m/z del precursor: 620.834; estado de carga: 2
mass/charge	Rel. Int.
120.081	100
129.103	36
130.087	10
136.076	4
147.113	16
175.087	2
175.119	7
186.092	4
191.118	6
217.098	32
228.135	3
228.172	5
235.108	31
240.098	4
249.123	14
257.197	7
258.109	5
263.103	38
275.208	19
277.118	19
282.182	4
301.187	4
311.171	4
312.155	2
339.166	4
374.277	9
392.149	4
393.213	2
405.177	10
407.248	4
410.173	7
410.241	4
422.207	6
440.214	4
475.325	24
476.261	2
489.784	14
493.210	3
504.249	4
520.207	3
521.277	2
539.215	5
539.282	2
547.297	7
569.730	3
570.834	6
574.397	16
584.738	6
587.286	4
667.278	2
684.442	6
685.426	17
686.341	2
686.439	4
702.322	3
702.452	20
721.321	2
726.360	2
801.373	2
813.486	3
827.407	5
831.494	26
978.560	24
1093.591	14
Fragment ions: 147.11 [y1 +K] | 275.21 [y2 +K] | 374.28 [y3 +V] | 475.33 [y4 +T] | 574.40 [y5 +V] | 702.45 [y6 +Q] | 831.49 [y7 +E] | 978.56 [y8 +F] | 489.78 [y8²⁺] | 1093.59 [y9 +D] | 547.30 [y9²⁺] | 263.10 [b2 +FD] | 410.17 [b3 +F] | 539.22 [b4 +E] | 667.28 [b5 +Q] | 129.10 [y1-H2O] | 130.09 [y1-NH3] | 257.20 [y2-H2O] | 684.44 [y6-H2O] | 685.43 [y6-NH3] | 813.49 [y7-H2O] | 407.25 [y7-H2O²⁺] | 235.11 [a2] | 228.14 [int. QV] | 228.17 [int. VK] | 240.10 [int. EQ-H2O] | 249.12 [int. FE-CO] | 258.11 [int. EQ] | 277.12 [int. FE] | 405.18 [int. FEQ] | 504.25 [int. FEQV] | 520.21 [int. DFEQ] | 120.08 [imm(F)]
Likeliest peptide: FDFEQVTVKK
Match confidence: 99%
Modified residues: none; Chemical formula: C58H89N13O17; Share of listed intensity explained: 79%; Cleavages seen: 9 of 9; Protein: Microprocessor complex subunit DGCR8 (DGCR8, Q8WYQ5); Neutral mass: 1239.653 Da; Residues the ladder does not order: none

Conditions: The sample was sourced from Homo sapiens. The sample was digested using trypsin. Fragmentation was done with HCD.